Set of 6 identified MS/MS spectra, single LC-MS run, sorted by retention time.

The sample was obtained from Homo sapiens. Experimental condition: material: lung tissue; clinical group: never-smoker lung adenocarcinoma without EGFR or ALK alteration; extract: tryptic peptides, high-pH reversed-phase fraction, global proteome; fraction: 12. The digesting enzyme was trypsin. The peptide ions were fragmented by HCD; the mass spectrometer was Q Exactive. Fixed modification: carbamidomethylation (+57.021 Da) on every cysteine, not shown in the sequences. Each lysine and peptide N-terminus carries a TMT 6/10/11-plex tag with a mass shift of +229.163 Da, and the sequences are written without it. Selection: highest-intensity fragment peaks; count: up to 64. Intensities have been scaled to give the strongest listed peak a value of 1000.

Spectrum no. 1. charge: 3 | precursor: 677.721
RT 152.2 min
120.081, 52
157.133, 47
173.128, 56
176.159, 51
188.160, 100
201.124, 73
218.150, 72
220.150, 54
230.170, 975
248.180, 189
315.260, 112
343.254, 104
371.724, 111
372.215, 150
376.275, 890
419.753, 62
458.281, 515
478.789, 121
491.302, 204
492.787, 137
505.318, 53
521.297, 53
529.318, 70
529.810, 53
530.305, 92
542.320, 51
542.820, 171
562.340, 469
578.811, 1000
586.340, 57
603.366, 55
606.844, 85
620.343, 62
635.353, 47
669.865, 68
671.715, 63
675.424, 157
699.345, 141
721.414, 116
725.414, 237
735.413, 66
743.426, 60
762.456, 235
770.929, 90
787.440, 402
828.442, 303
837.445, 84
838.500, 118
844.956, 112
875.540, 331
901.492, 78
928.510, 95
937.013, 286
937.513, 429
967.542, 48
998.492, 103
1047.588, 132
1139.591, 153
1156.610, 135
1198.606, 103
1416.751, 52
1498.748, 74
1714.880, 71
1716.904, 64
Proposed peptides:
* LDAGRLEGDLSLADK: 0.95
Species: Homo sapiens
Precursor neutral mass: 2030.141 Da
Peak labels:
120.081, 52 <?>
157.133, 47 <?>
173.128, 56 <internal LS-CO>
176.159, 51 <?>
188.160, 100 <?>
201.124, 73 <internal LS>
218.150, 72 <?>
220.150, 54 <?>
230.170, 975 <whole tag>
248.180, 189 <?>
315.260, 112 <a1>
343.254, 104 <b1>
371.724, 111 <b5++>
372.215, 150 <?>
376.275, 890 <y1>
419.753, 62 <b6-NH3++>
458.281, 515 <b2>
478.789, 121 <?>
491.302, 204 <y2>
492.787, 137 <b7++>
505.318, 53 <?>
521.297, 53 <b8++>
529.318, 70 <b3>
529.810, 53 <?>
530.305, 92 <?>
542.320, 51 <?>
542.820, 171 <?>
562.340, 469 <y3>
578.811, 1000 <b9++>
586.340, 57 <b4>
603.366, 55 <?>
606.844, 85 <?>
620.343, 62 <?>
635.353, 47 <b10++>
669.865, 68 <b11-H2O++>
671.715, 63 <precursor-H2O+++>
675.424, 157 <y4>
699.345, 141 <?>
721.414, 116 <?>
725.414, 237 <b5-NH3>
735.413, 66 <b12++>
743.426, 60 <?>
762.456, 235 <y5>
770.929, 90 <b13++>
787.440, 402 <y13++>
828.442, 303 <b14++>
837.445, 84 <?>
838.500, 118 <b6-NH3>
844.956, 112 <y14++>
875.540, 331 <y6>
901.492, 78 <?>
928.510, 95 <?>
937.013, 286 <?>
937.513, 429 <?>
967.542, 48 <b7-NH3>
998.492, 103 <?>
1047.588, 132 <y8>
1139.591, 153 <b9-NH3>
1156.610, 135 <b9>
1198.606, 103 <?>
1416.751, 52 <?>
1498.748, 74 <?>
1714.880, 71 <?>
1716.904, 64 <?>

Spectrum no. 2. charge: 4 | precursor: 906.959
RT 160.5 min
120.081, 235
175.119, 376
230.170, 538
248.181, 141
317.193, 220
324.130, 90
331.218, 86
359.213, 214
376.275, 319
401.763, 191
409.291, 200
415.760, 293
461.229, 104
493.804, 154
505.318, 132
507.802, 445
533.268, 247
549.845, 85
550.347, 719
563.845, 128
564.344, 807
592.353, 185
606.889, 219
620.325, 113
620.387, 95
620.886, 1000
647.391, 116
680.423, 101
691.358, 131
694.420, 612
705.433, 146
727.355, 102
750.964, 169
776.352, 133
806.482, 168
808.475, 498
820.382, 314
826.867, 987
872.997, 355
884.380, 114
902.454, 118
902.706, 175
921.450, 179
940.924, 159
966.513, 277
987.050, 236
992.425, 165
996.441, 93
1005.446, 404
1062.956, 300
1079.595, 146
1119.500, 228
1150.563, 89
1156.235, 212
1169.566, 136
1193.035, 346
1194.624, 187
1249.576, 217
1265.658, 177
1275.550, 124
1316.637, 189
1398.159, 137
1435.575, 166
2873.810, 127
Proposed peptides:
* ENKPSIIFIDEIDSLCGSRSENESEAAR: 0.99
Species: Homo sapiens
Precursor neutral mass: 3623.807 Da
Peak labels:
120.081, 235 <F immonium>
175.119, 376 <y1>
230.170, 538 <whole tag>
248.181, 141 <?>
317.193, 220 <y3>
324.130, 90 <?>
331.218, 86 <a1>
359.213, 214 <b1>
376.275, 319 <?>
401.763, 191 <?>
409.291, 200 <?>
415.760, 293 <b3++>
461.229, 104 <?>
493.804, 154 <?>
505.318, 132 <?>
507.802, 445 <b5++>
533.268, 247 <y5>
549.845, 85 <?>
550.347, 719 <?>
563.845, 128 <?>
564.344, 807 <b6++>
592.353, 185 <?>
606.889, 219 <?>
620.325, 113 <?>
620.387, 95 <?>
620.886, 1000 <b7++>
647.391, 116 <?>
680.423, 101 <?>
691.358, 131 <?>
694.420, 612 <b8++>
705.433, 146 <?>
727.355, 102 <?>
750.964, 169 <b9++>
776.352, 133 <y7>
806.482, 168 <?>
808.475, 498 <b10++>
820.382, 314 <?>
826.867, 987 <y15++>
872.997, 355 <b11++>
884.380, 114 <y16++>
902.454, 118 <precursor-H2O++++>
902.706, 175 <precursor-NH3++++>
921.450, 179 <?>
940.924, 159 <y17++>
966.513, 277 <?>
987.050, 236 <b13++>
992.425, 165 <y9>
996.441, 93 <y18-H2O++>
1005.446, 404 <y18++>
1062.956, 300 <y19++>
1079.595, 146 <?>
1119.500, 228 <y20++>
1150.563, 89 <?>
1156.235, 212 <?>
1169.566, 136 <?>
1193.035, 346 <y21++>
1194.624, 187 <?>
1249.576, 217 <y22++>
1265.658, 177 <?>
1275.550, 124 <y12-NH3>
1316.637, 189 <?>
1398.159, 137 <y25++>
1435.575, 166 <y13-NH3>
2873.810, 127 <?>

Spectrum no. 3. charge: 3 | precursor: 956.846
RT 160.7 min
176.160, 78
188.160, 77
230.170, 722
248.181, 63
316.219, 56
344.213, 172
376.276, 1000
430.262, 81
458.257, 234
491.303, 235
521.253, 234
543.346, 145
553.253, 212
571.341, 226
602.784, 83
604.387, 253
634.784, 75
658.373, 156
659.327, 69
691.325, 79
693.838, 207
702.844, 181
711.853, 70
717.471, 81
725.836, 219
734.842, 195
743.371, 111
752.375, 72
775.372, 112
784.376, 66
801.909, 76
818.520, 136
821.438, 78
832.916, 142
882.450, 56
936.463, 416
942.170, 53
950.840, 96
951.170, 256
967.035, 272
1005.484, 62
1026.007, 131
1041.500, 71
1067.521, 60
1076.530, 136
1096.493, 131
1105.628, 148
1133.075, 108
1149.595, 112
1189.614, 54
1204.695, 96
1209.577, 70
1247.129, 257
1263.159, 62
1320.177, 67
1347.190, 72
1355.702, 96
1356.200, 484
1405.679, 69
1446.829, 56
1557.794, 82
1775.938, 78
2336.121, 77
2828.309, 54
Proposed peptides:
* NNLSYDCIGRLEVGTETIIDK: 0.99
Species: Homo sapiens
Precursor neutral mass: 2867.516 Da
Peak labels:
176.160, 78 <?>
188.160, 77 <?>
230.170, 722 <whole tag>
248.181, 63 <?>
316.219, 56 <a1>
344.213, 172 <b1>
376.276, 1000 <y1>
430.262, 81 <a2>
458.257, 234 <b2>
491.303, 235 <y2>
521.253, 234 <?>
543.346, 145 <a3>
553.253, 212 <?>
571.341, 226 <b3>
602.784, 83 <?>
604.387, 253 <y3>
634.784, 75 <?>
658.373, 156 <b4>
659.327, 69 <?>
691.325, 79 <?>
693.838, 207 <?>
702.844, 181 <b10-H2O++>
711.853, 70 <b10++>
717.471, 81 <y4>
725.836, 219 <?>
734.842, 195 <?>
743.371, 111 <?>
752.375, 72 <?>
775.372, 112 <?>
784.376, 66 <?>
801.909, 76 <?>
818.520, 136 <y5>
821.438, 78 <b5>
832.916, 142 <b12++>
882.450, 56 <b13++>
936.463, 416 <b6>
942.170, 53 <?>
950.840, 96 <precursor-H2O+++>
951.170, 256 <precursor-NH3+++>
967.035, 272 <y15++>
1005.484, 62 <?>
1026.007, 131 <b16++>
1041.500, 71 <?>
1067.521, 60 <b17-H2O++>
1076.530, 136 <b17++>
1096.493, 131 <b7>
1105.628, 148 <y8>
1133.075, 108 <b18++>
1149.595, 112 <y18++>
1189.614, 54 <b19++>
1204.695, 96 <y9>
1209.577, 70 <b8>
1247.129, 257 <b20++>
1263.159, 62 <y20++>
1320.177, 67 <?>
1347.190, 72 <?>
1355.702, 96 <?>
1356.200, 484 <?>
1405.679, 69 <b10-NH3>
1446.829, 56 <y11>
1557.794, 82 <?>
1775.938, 78 <?>
2336.121, 77 <?>
2828.309, 54 <?>

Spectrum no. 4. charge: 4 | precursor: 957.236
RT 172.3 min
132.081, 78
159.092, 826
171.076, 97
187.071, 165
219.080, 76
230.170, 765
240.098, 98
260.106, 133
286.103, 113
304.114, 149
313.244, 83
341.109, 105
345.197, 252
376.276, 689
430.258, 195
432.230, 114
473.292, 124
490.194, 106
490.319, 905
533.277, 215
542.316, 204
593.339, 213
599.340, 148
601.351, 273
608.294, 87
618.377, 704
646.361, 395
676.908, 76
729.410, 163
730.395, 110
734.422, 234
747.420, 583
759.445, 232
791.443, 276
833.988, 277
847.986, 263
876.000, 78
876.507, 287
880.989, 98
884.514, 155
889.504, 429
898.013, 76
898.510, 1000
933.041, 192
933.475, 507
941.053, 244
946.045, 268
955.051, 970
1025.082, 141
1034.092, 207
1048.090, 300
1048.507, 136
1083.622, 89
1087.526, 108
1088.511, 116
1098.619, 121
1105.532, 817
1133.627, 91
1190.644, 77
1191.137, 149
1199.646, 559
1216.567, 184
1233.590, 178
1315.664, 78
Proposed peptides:
* DSTLIM(ox)QLLRDNLTLWTSDMQGDGEEQNK: 0.85
Species: Homo sapiens
Precursor neutral mass: 3824.915 Da
Peak labels:
132.081, 78 <?>
159.092, 826 <W immonium>
171.076, 97 <?>
187.071, 165 <internal GE>
219.080, 76 <?>
230.170, 765 <whole tag>
240.098, 98 <?>
260.106, 133 <internal MQ>
286.103, 113 <internal TSD-H2O>
304.114, 149 <internal TSD>
313.244, 83 <?>
341.109, 105 <?>
345.197, 252 <b1>
376.276, 689 <y1>
430.258, 195 <?>
432.230, 114 <b2>
473.292, 124 <y2-NH3>
490.194, 106 <internal WTSD>
490.319, 905 <y2>
533.277, 215 <b3>
542.316, 204 <?>
593.339, 213 <?>
599.340, 148 <?>
601.351, 273 <y3-NH3>
608.294, 87 <y9-H2O++>
618.377, 704 <y3>
646.361, 395 <b4>
676.908, 76 <?>
729.410, 163 <y4-H2O>
730.395, 110 <y4-NH3>
734.422, 234 <?>
747.420, 583 <y4>
759.445, 232 <b5>
791.443, 276 <?>
833.988, 277 <?>
847.986, 263 <?>
876.000, 78 <?>
876.507, 287 <?>
880.989, 98 <?>
884.514, 155 <?>
889.504, 429 <?>
898.013, 76 <?>
898.510, 1000 <?>
933.041, 192 <?>
933.475, 507 <?>
941.053, 244 <?>
946.045, 268 <?>
955.051, 970 <?>
1025.082, 141 <?>
1034.092, 207 <?>
1048.090, 300 <?>
1048.507, 136 <y7>
1083.622, 89 <b8-CH4SO>
1087.526, 108 <y8-H2O>
1088.511, 116 <y8-NH3>
1098.619, 121 <?>
1105.532, 817 <y8>
1133.627, 91 <?>
1190.644, 77 <?>
1191.137, 149 <?>
1199.646, 559 <?>
1216.567, 184 <y9-NH3>
1233.590, 178 <y9>
1315.664, 78 <?>

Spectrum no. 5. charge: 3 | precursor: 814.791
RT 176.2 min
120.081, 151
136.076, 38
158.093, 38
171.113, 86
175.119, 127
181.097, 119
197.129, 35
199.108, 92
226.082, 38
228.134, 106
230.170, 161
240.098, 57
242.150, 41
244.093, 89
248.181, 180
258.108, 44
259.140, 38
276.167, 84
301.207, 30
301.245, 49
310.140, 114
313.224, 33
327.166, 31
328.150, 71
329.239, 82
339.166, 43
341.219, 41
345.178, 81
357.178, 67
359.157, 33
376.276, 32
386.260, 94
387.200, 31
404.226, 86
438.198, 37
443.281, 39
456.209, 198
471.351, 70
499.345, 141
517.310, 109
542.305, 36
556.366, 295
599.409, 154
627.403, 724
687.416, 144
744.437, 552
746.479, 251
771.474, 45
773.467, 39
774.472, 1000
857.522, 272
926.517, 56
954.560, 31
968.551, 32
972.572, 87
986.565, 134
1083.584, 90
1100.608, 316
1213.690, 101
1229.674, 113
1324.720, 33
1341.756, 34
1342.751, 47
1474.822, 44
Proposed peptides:
* VGIGAFPTEQINEIGGLLQTR: 0.99
Species: Homo sapiens
Precursor neutral mass: 2441.351 Da
Peak labels:
120.081, 151 <F immonium>
136.076, 38 <?>
158.093, 38 <y1-NH3>
171.113, 86 <internal GI>
175.119, 127 <y1>
181.097, 119 <internal PT-H2O>
197.129, 35 <?>
199.108, 92 <internal PT>
226.082, 38 <internal NE-H2O>
228.134, 106 <internal IN>
230.170, 161 <whole tag>
240.098, 57 <internal EQ-H2O>
242.150, 41 <internal QI>
244.093, 89 <internal NE>
248.181, 180 <?>
258.108, 44 <internal EQ>
259.140, 38 <y2-NH3>
276.167, 84 <y2>
301.207, 30 <?>
301.245, 49 <a1>
310.140, 114 <internal PTE-H2O>
313.224, 33 <?>
327.166, 31 <?>
328.150, 71 <internal PTE>
329.239, 82 <b1>
339.166, 43 <internal INE-H2O>
341.219, 41 <internal IGGL>
345.178, 81 <?>
357.178, 67 <internal INE>
359.157, 33 <internal TEQ>
376.276, 32 <?>
386.260, 94 <b2>
387.200, 31 <y3-NH3>
404.226, 86 <y3>
438.198, 37 <?>
443.281, 39 <?>
456.209, 198 <internal PTEQ>
471.351, 70 <a3>
499.345, 141 <b3>
517.310, 109 <y4>
542.305, 36 <?>
556.366, 295 <b4>
599.409, 154 <a5>
627.403, 724 <b5>
687.416, 144 <y6>
744.437, 552 <y7>
746.479, 251 <a6>
771.474, 45 <?>
773.467, 39 <?>
774.472, 1000 <b6>
857.522, 272 <y8>
926.517, 56 <?>
954.560, 31 <b8-H2O>
968.551, 32 <y9-H2O>
972.572, 87 <b8>
986.565, 134 <y9>
1083.584, 90 <?>
1100.608, 316 <y10>
1213.690, 101 <y11>
1229.674, 113 <b10>
1324.720, 33 <?>
1341.756, 34 <y12>
1342.751, 47 <b11>
1474.822, 44 <?>

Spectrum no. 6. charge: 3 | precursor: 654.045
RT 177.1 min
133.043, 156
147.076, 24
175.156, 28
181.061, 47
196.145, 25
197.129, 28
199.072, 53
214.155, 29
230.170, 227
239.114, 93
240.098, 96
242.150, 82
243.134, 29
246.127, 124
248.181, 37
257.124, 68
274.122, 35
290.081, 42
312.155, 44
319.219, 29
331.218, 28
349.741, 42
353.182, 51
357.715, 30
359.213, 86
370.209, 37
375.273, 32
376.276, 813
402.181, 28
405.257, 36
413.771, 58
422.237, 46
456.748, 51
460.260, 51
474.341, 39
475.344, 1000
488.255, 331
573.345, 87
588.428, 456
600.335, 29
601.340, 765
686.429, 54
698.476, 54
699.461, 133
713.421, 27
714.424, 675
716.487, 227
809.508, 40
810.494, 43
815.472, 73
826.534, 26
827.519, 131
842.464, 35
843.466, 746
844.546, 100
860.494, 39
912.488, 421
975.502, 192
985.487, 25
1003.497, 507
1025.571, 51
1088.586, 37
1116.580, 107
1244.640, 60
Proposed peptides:
* EELLECIQQLVK: 0.99
Species: Homo sapiens
Precursor neutral mass: 1959.113 Da
Peak labels:
133.043, 156 <C(cam) immonium>
147.076, 24 <?>
175.156, 28 <?>
181.061, 47 <?>
196.145, 25 <?>
197.129, 28 <?>
199.072, 53 <?>
214.155, 29 <internal IQ-CO>
230.170, 227 <whole tag>
239.114, 93 <?>
240.098, 96 <?>
242.150, 82 <internal IQ>
243.134, 29 <internal EL>
246.127, 124 <internal CI-CO>
248.181, 37 <?>
257.124, 68 <internal QQ>
274.122, 35 <internal CI>
290.081, 42 <internal EC>
312.155, 44 <?>
319.219, 29 <?>
331.218, 28 <a1>
349.741, 42 <?>
353.182, 51 <?>
357.715, 30 <?>
359.213, 86 <b1>
370.209, 37 <internal IQQ>
375.273, 32 <?>
376.276, 813 <y1>
402.181, 28 <internal CIQ>
405.257, 36 <?>
413.771, 58 <?>
422.237, 46 <?>
456.748, 51 <?>
460.260, 51 <a2>
474.341, 39 <?>
475.344, 1000 <y2>
488.255, 331 <b2>
573.345, 87 <a3>
588.428, 456 <y3>
600.335, 29 <?>
601.340, 765 <b3>
686.429, 54 <a4>
698.476, 54 <y4-H2O>
699.461, 133 <y4-NH3>
713.421, 27 <?>
714.424, 675 <b4>
716.487, 227 <y4>
809.508, 40 <?>
810.494, 43 <?>
815.472, 73 <a5>
826.534, 26 <?>
827.519, 131 <y5-NH3>
842.464, 35 <?>
843.466, 746 <b5>
844.546, 100 <y5>
860.494, 39 <?>
912.488, 421 <?>
975.502, 192 <a6>
985.487, 25 <b6-H2O>
1003.497, 507 <b6>
1025.571, 51 <?>
1088.586, 37 <a7>
1116.580, 107 <b7>
1244.640, 60 <b8>